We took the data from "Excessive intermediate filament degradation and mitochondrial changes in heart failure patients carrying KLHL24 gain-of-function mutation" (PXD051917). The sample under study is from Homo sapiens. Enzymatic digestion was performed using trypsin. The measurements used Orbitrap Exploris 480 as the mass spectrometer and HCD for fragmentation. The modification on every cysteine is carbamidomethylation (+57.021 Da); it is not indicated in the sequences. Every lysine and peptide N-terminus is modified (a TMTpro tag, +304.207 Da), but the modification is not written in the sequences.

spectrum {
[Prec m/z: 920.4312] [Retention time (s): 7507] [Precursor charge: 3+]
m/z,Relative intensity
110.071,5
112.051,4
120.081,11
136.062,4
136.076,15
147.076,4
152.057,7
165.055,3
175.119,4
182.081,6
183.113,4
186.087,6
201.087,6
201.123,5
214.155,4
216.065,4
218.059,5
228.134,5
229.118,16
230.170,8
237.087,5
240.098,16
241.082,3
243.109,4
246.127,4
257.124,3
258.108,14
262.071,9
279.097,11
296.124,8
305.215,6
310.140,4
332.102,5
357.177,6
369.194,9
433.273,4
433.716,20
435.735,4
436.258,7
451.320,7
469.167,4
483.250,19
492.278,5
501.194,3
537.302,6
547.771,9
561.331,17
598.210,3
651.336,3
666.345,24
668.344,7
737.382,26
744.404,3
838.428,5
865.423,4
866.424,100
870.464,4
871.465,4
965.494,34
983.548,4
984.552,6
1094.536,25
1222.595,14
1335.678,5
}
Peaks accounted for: y1 (182.081), y2 (296.124), b1 (436.258), b2 (537.302), b3 (666.345), b4 (737.382), b5 (866.424), b6 (965.494), b7 (1094.536), b8 (1222.595), b9 (1335.678), y2-NH3 (279.097), a5 (838.428), int GQ (186.087), int EA (201.087), int EV-CO (201.123), int GC (218.059), int IN (228.134), int EV (229.118), int EQ-H2O (240.098), int ANG (243.109), int AGQ (257.124), int EQ (258.108), int NGC (332.102), int VEQ (357.177), imm(Y) (136.076), whole tag (305.215)
Proposed peptide: MTEAEVEQLLAGQEDANGCINY - 99%
Modifications: only the fixed ones | Monoisotopic mass: 2758.2751 Da | Mass error: -1.2 ppm | Explained intensity: 63% | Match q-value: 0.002 | Protein match: Myosin light chain 4 (MYL4, P12829) | Species: Homo sapiens | Precursor neutral mass: 2758.272 Da | Order taken from the database: L10-I20